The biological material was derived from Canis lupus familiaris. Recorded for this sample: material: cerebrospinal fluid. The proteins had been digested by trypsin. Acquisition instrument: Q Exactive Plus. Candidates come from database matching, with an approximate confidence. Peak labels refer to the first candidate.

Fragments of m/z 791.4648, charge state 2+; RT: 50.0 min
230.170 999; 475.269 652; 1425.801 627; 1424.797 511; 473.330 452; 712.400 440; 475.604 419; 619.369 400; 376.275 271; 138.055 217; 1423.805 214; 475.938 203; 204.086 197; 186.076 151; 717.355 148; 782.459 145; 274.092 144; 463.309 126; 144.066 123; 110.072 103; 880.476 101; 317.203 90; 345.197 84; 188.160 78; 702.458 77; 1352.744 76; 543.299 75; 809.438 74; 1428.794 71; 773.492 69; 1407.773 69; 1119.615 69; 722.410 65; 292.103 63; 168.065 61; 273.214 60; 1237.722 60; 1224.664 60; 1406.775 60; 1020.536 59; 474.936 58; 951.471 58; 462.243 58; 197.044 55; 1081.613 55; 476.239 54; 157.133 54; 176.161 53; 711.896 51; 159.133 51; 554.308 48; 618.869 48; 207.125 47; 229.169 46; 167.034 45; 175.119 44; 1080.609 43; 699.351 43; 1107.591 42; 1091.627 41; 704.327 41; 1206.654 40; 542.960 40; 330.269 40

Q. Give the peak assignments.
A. y1 +K[TMT6plex] = 376.275, y2 +S = 463.309, y4 +C[Carbamidomethyl]V = 722.410, y5 +S = 809.438, y6 +A = 880.476, y7++ +K[TMT6plex] = 619.369, b1 +[TMT6plex]-D = 345.197, b2 +K[TMT6plex] = 702.458, b3 +A = 773.492, b6 +SC[Carbamidomethyl]V = 1119.615, b7 +S = 1206.654, a1 = 317.203, a6 = 1091.627, parent-H2O++ = 782.459, intact tag = 230.170

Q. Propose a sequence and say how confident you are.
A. [TMT6plex]-DK[TMT6plex]ASC[Carbamidomethyl]VSK[TMT6plex] [0.99]

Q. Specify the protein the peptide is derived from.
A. Serotransferrin (INHCA, A0A8C0TKF4), residues 669 to 676 (shared; other genes: 1).

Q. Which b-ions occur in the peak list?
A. b1, b2, b3, b6 and b7.